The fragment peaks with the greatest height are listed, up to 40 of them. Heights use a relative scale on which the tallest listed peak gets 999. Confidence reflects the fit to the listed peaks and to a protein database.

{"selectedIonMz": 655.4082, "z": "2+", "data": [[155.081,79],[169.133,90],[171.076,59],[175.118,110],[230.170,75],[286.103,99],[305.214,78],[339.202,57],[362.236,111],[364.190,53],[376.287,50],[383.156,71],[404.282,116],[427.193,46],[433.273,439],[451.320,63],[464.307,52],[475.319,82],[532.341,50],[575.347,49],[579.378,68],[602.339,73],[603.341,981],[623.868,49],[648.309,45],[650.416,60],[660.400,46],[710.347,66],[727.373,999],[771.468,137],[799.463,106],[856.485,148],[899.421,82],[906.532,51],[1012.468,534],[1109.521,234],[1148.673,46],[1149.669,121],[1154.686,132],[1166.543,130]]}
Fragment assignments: 404.28 b1, 305.21 intact tag, 579.38 y3, 451.32 y1, 650.42 y4, 906.53 y6, 376.29 a1, 532.34 b2, 660.40 b3
ID: (tmtpro)-VQQAGAK(tmtpro), fairly confident, 90%
Chemical formula: C45[13C]14H102N12[15N]4O16 | Theoretical neutral mass: 1308.8011 Da | Precursor mass error: +0.6 ppm | Intensity explained: 10% | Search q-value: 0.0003 | Species: Mus musculus | Precursor neutral mass: 1308.802 Da | Order taken from the database: G5-A6

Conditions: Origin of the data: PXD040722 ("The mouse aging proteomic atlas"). In terms of species, the sample is from Mus musculus. Sample conditions: strain: C57BL/6J; genotype: wild type; mixed in run: ages 6, 15, 24 and 30 months. Enzymatic digestion was performed using trypsin. The peptides were measured on Orbitrap Fusion Lumos.